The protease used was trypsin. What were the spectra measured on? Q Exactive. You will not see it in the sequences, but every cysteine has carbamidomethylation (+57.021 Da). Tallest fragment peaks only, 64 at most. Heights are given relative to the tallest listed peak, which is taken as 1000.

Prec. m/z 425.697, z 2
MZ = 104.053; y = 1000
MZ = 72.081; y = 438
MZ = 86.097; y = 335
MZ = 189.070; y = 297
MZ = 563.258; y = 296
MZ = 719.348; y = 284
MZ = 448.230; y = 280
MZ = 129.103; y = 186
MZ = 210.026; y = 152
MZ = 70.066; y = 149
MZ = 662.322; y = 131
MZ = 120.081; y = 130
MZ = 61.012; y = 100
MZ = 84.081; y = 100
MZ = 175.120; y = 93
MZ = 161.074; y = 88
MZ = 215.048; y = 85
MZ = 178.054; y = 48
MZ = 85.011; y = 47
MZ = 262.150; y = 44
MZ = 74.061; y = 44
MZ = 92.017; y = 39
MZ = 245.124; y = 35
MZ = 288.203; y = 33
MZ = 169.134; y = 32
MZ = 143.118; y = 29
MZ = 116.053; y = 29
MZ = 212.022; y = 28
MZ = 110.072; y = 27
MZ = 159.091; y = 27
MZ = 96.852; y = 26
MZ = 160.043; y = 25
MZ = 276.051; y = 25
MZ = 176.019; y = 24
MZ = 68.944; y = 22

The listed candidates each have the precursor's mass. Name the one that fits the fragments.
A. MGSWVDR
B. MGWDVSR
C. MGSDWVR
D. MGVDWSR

D fits best.

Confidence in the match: 0.99
Peak annotations: 104.053 (immonium M); 72.081 (immonium V); 189.070 (b2); 563.258 (y4); 719.348 (y6); 448.230 (y3); 662.322 (y5); 175.120 (y1); 161.074 (a2); 262.150 (y2); 245.124 (y2-NH3); 159.091 (immonium W)